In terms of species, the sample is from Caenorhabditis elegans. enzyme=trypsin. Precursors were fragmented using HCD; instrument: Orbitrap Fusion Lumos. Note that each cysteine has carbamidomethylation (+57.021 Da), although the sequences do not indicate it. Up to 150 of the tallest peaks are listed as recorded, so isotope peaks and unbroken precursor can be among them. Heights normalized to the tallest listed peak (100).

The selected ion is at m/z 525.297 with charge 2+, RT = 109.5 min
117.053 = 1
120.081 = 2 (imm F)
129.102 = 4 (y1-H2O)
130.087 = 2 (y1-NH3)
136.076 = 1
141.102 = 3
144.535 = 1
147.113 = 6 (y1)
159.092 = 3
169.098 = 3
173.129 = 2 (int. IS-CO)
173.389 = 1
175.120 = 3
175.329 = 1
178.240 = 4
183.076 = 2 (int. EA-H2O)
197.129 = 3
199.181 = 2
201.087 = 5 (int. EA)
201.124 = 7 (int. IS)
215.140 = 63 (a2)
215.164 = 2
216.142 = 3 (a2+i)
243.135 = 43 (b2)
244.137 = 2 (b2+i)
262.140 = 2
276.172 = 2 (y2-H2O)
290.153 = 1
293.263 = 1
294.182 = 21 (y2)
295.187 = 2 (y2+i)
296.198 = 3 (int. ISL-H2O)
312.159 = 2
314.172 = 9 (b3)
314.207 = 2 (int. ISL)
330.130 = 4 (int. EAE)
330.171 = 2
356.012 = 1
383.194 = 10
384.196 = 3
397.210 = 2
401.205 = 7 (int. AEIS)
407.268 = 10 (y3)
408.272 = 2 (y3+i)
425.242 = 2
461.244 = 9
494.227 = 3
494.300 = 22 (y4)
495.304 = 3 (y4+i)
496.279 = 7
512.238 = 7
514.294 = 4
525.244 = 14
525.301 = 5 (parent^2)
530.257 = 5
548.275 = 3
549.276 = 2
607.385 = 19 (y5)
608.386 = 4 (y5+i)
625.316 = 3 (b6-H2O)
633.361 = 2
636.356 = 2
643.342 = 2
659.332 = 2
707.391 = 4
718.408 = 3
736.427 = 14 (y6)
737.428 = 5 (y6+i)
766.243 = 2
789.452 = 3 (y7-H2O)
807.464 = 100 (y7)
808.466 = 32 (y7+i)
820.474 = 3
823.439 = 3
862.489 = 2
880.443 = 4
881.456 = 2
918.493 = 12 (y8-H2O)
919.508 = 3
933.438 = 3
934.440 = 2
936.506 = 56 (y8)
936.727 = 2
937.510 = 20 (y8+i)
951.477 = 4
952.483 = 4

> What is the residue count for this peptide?
Its length is 9 residues.

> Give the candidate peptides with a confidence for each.
#1 IEAEISLFK [0.99]

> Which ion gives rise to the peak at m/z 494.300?
The ion y4 gives the peak at m/z 494.300; it corresponds to the last 4 residues (SLFK), charge 1+.